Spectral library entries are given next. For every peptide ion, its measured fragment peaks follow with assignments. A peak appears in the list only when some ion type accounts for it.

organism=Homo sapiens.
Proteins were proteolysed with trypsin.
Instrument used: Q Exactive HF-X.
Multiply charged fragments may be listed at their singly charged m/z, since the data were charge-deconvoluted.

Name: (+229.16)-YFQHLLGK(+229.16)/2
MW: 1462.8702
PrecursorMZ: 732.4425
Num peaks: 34
101.071 2 Q immonium
110.071 20 H immonium
120.081 10 F immonium
136.076 5 Y immonium
223.156 3 internal HL-CO
230.171 100 intact tag
251.151 6 internal HL
266.125 3 internal QH
276.135 2 internal FQ
364.236 2 internal HLL
365.239 20 a1
376.277 19 y1
379.209 3 internal QHL
393.234 39 b1
413.194 7 internal FQH
433.298 40 y2
512.308 10 a2
526.279 3 internal FQHL
540.303 25 b2
546.383 44 y3
640.367 12 a3
659.467 29 y4
668.362 39 b3
777.427 16 a4
796.527 23 y5
805.422 37 b4
890.511 5 a5
907.559 5 y6-NH3
918.506 20 b5
924.585 5 y6
1031.591 8 b6
1071.655 8 y7
1088.612 2 b7
1463.881 59 p
Certainty: very strong

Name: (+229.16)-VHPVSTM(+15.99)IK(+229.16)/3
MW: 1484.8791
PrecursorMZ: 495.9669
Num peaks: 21
110.071 16 H immonium
230.171 73 intact tag
233.653 9 b2(2+)
282.179 7 b3(2+)
284.161 3 internal PVS
301.244 15 a1
329.240 37 b1
376.277 44 y1
438.303 15 a2
466.299 100 b2
489.361 21 y2
572.398 15 y3-CH4SO
634.425 59 a4
636.396 4 y3
662.420 8 b4
673.446 9 y4-CH4SO
731.442 6 b5-H2O
760.480 29 y5-CH4SO
824.478 4 y5
832.490 2 b6-H2O
859.548 2 y6-CH4SO
Certainty: very strong

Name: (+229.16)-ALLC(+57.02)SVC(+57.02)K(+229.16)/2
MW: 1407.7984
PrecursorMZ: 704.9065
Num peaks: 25
133.044 3 C(cam) immonium
230.171 100 intact tag
273.213 16 a1
301.208 35 b1
376.277 21 y1
386.298 7 a2
414.292 32 b2
499.382 5 a3
527.377 25 b3
536.308 19 y2
635.377 7 y3
659.412 5 a4
687.409 10 b4
722.409 11 y4
746.446 2 a5
756.428 2 b5-H2O
774.441 9 b5
845.516 3 a6
855.499 2 b6-H2O
873.509 5 b6
882.440 15 y5
995.525 9 y6
1033.538 3 b7
1108.611 6 y7
1408.816 86 p
Certainty: very strong

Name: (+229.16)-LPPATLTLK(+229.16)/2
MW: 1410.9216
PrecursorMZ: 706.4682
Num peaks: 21
230.171 100 intact tag
252.135 2 internal PAT-H2O
266.151 5 internal PPA
270.145 5 internal PAT
315.260 30 a1
343.255 34 b1
367.199 4 internal PPAT
376.277 23 y1
440.308 2 b2
486.820 2 y7(2+)
489.362 10 y2
581.331 2 internal PPATLT
590.410 13 y3
703.495 5 y4
804.542 6 y5
875.580 4 y6
954.622 2 y7-H2O
972.632 9 y7
1051.675 3 y8-H2O
1069.686 41 y8
1411.935 2 p
Certainty: very strong